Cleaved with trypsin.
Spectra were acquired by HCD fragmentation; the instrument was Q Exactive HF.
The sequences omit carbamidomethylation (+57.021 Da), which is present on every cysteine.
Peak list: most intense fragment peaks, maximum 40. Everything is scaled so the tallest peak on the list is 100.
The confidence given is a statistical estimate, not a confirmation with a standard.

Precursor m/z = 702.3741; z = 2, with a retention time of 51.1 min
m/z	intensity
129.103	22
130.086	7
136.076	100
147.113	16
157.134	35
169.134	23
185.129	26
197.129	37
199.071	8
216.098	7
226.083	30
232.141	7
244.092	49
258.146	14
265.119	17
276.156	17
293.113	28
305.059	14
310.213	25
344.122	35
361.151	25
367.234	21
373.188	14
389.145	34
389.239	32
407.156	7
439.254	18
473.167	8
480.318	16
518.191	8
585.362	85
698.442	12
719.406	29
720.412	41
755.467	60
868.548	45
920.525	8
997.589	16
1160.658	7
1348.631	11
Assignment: ENYEIGLPVIEK
How sure: 99%
Next best: -
Chemical formula: C64H102N14O21
Calculated monoisotopic mass: 1402.7344 Da
Neutral mass: 1402.734 Da
Marked peaks:
imm Y 136.076
y5 585.362
y7 755.467
b2 244.092
y8 868.548
internal-PV 197.129
b3-H2O 389.145
y3 389.239
b2-H2O 226.083
internal-YE 293.113
internal-LPV 310.213
internal-PV-CO 169.134
y1-H2O 129.103
internal-GLPV 367.234
internal-PVIE 439.254
y2 276.156
internal-YE-CO 265.119
y9 997.589
y1 147.113
y2-H2O 258.146
y6 698.442
b4-H2O 518.191
y10 1160.658
y1-NH3 130.086
a2 216.098
b3 407.156